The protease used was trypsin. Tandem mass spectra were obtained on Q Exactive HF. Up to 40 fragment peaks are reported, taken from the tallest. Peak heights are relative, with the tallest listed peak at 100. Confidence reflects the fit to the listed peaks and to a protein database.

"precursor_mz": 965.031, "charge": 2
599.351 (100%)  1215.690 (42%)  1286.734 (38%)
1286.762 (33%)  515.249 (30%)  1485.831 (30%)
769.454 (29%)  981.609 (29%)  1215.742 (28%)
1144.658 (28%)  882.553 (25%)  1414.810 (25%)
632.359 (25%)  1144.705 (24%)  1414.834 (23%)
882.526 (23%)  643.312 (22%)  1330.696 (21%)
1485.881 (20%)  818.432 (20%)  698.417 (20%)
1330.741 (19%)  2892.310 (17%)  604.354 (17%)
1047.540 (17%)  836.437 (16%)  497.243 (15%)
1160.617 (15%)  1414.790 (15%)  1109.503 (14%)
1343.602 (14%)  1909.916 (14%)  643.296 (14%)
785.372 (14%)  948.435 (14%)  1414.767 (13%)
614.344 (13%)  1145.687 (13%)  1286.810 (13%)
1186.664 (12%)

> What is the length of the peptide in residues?
The peptide is 18 residues long.

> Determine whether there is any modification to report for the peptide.
No reportable modification.

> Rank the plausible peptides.
DAEKAQAAYVLAVPVIDR
Assignment confidence: 0.99
Close rivals: none in contention

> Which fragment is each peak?
497.243 → b5-H2O
515.249 → b5
599.351 → y5
643.312 → b6
698.417 → y6
769.454 → y7
785.372 → b8
882.553 → y8
948.435 → b9
981.609 → y9
1144.658 → y10
1160.617 → b11
1215.690 → y11
1286.734 → y12
1330.696 → b13
1414.810 → y13
1485.831 → y14

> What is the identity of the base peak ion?
The peak at m/z 599.351 comes from y5, that is, the last 5 residues (PVIDR), charge 1+.

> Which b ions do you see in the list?
b5, b6, b8, b9, b11 and b13.